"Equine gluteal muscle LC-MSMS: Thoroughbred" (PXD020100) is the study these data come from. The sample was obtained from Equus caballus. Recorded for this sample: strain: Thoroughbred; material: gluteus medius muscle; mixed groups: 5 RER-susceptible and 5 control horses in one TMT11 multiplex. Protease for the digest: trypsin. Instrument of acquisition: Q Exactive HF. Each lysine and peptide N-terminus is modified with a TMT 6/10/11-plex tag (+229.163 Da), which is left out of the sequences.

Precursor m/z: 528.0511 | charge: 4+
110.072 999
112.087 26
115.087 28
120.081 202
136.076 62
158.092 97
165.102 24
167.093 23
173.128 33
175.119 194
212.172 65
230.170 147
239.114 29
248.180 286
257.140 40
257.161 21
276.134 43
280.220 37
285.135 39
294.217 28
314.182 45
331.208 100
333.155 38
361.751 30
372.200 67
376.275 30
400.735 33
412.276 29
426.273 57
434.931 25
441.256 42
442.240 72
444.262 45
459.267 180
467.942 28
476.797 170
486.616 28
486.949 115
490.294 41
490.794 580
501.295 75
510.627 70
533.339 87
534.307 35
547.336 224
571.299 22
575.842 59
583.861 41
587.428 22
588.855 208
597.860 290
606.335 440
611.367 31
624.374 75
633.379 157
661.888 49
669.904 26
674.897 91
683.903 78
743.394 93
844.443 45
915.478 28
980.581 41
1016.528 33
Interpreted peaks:
H immonium 110.072
b4++ 490.794
y5+ 606.335
b6++ 597.860
b5++ 547.336
b6-H2O++ 588.855
F immonium 120.081
y1+ 175.119
y4+ 459.267
b7++ 633.379
tag ion 230.170
y3+ 331.208
y1-NH3+ 158.092
y6+ 743.394
b8-H2O++ 674.897
b8++ 683.903
b7-H2O++ 624.374
y4-NH3+ 442.240
y6++ 372.200
Y immonium 136.076
b3++ 426.273
y7+ 844.443
y3-NH3+ 314.182
int(FQ) 276.134
y4-H2O+ 441.256
b4+ 980.581
int(HF-CO) 257.140
int(HF) 285.135
int(FQG) 333.155
y9+ 1016.528
int(TH) 239.114
y8+ 915.478
b1++ 294.217
R-NH3 immonium 112.087
b1+ 587.428
y2-NH3+ 257.161
Top candidate: KYTEITATHFQGVR (confidence 0.99)
Modified residues: only the fixed ones
Chemical formula: C90[13C]8H155N23[15N]2O26
Precursor error: -1.5 ppm
Bond coverage: 11 of 13
Observed mass: 2108.175 Da